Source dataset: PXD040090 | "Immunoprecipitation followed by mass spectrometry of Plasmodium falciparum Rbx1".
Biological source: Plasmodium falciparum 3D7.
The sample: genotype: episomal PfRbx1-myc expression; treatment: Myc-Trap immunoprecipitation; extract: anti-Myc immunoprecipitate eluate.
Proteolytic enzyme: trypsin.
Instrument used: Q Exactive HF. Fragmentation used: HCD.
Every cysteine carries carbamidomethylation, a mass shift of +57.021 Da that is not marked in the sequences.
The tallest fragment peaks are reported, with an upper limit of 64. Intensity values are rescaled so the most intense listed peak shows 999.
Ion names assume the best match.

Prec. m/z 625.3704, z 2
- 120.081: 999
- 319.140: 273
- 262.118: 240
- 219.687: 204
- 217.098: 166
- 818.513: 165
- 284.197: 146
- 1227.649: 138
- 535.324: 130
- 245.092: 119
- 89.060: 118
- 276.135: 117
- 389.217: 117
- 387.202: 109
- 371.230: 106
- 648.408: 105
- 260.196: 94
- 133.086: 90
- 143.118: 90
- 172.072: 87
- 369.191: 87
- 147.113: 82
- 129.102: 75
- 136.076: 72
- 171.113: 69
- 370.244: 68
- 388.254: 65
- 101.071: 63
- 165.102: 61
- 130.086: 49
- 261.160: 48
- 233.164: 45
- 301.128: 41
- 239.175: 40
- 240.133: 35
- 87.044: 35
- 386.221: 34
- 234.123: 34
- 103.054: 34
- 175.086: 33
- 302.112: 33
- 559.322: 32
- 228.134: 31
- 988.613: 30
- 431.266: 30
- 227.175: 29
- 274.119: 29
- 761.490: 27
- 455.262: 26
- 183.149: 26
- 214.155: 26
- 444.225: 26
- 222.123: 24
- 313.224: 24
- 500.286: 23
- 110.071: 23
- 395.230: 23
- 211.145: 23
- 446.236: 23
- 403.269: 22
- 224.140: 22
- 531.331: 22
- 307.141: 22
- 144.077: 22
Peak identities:
ion	m/z
y1 +K	147.113
y2 +L	260.196
y3 +Q	388.254
y4 +F	535.324
y5 +L	648.408
y6 +I	761.490
y7 +G	818.513
y9 +GI	988.613
b2 +FN	262.118
b3 +G	319.140
y1-H2O	129.102
y1-NH3	130.086
y3-H2O	370.244
y3-NH3	371.230
b2-NH3	245.092
b3-H2O	301.128
b3-NH3	302.112
a2	234.123
internal-GI-CO	143.118
internal-NG-CO	144.077
internal-GI	171.113
internal-NG	172.072
internal-IL	227.175
internal-GIG	228.134
internal-LF-CO	233.164
internal-LF	261.160
internal-FQ	276.135
internal-IGI	284.197
internal-LFQ	389.217
internal-GILF	431.266
Imm-Q	101.071
Imm-F	120.081
Candidates:
* FNGIGILFQLK (0.99)
Modified residues: none
Molecular formula: C61H96N14O14
Error: +2.6 ppm
Matched intensity: 68%
Bond coverage: 9 of 10
Source protein: Parasite-infected erythrocyte surface protein (PF3D7_0103900, Q8I2A1)
Organism: Plasmodium falciparum
Residues the ladder does not order: F1-N2